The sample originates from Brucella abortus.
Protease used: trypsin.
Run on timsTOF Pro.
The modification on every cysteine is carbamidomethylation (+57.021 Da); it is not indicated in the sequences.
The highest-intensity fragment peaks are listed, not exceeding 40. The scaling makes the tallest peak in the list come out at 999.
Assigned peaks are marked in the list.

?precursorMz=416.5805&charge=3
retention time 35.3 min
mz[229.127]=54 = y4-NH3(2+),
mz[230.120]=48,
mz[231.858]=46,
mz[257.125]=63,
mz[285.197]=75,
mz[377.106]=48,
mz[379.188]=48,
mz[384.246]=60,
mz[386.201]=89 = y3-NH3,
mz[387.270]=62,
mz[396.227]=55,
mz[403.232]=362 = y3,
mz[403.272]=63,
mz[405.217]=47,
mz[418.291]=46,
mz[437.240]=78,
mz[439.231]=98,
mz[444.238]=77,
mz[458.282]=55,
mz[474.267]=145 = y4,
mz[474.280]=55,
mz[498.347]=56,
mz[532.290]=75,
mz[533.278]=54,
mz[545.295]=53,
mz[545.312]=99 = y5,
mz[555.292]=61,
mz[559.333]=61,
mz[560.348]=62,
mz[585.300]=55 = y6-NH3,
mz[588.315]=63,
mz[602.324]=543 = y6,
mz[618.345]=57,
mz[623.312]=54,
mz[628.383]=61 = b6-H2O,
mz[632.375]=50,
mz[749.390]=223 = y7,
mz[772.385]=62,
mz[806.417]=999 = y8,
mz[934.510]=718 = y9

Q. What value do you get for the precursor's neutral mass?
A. Using (m/z − 1.00728) × 3, the mass is 1246.720 Da.

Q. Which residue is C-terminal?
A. It is arginine (R).

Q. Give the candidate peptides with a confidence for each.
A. ISLKGFGAALDR (90%)

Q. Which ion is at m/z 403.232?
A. The m/z 403.232 peak is y3, meaning the last 3 residues (LDR), charge 1+.